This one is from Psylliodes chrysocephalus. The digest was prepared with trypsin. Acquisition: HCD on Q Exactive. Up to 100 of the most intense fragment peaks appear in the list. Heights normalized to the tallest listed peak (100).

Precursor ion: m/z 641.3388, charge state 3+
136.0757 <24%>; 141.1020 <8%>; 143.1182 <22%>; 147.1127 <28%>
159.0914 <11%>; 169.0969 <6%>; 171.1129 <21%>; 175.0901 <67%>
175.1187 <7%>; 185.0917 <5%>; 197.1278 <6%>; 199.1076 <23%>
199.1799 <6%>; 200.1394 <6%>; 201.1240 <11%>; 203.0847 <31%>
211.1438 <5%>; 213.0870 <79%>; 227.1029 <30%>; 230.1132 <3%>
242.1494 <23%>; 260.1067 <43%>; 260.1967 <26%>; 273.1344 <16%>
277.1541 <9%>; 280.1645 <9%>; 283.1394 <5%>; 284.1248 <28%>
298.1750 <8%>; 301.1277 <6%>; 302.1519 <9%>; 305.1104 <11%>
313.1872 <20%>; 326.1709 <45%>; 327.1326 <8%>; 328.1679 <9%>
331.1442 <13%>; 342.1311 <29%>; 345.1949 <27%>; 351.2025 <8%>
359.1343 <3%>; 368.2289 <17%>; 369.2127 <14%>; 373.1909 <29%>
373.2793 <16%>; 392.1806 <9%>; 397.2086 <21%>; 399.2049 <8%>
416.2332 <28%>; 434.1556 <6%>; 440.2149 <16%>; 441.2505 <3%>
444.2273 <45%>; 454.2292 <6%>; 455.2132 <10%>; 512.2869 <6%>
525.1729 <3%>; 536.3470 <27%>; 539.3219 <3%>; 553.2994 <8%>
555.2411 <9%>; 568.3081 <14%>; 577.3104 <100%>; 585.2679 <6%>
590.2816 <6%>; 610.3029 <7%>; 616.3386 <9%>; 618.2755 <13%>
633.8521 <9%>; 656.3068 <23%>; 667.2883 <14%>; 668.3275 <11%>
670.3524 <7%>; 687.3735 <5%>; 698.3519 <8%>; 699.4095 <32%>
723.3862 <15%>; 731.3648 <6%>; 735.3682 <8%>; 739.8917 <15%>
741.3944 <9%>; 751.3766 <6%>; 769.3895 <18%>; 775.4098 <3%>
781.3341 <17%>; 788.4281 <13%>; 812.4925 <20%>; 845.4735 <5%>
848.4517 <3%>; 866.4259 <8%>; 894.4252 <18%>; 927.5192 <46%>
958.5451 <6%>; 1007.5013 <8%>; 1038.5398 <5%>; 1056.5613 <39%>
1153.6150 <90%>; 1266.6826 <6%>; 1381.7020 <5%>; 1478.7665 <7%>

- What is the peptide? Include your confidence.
  AMGLAPDLPEDLYYLIK (prob. 0.99)

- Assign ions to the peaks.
  y9^2 577.3104 | y9 1153.6150 | int(PD) 213.0870 | a2 175.0901 | y7 927.5192 | int(PDL) 326.1709 | b5 444.2273 | b3 260.1067 | y8 1056.5613 | y5 699.4095 | b2 203.0847 | int(PE) 227.1029 | b4 373.1909 | int(PED) 342.1311 | a5 416.2332 | int(APD) 284.1248 | y1 147.1127 | y4 536.3470 | a4 345.1949 | y2 260.1967 | immonium Y 136.0757 | int(PE-CO) 199.1076 | int(GLA) 242.1494 | b7 656.3068 | int(GL-CO) 143.1182 | int(LAPD) 397.2086 | int(GL) 171.1129 | y6 812.4925 | b8 769.3895 | int(LYY) 440.2149 | y3 373.2793 | y12^2 739.8917 | int(PDLPED) 667.2883 | y9-H2O^2 568.3081 | int(PEDLY) 618.2755 | int(DLPE) 455.2132 | a8 741.3944 | int(MGL) 302.1519 | int(DLY) 392.1806 | y10^2 633.8521 | int(DLYY) 555.2411 | int(LY) 277.1541 | int(AP-CO) 141.1020 | int(LYYL) 553.2994 | int(YY) 327.1326 | y12 1478.7665 | b8-H2O 751.3766 | int(AP) 169.0969 | int(PD-CO) 185.0917 | int(LP) 211.1438 | y13^2 775.4098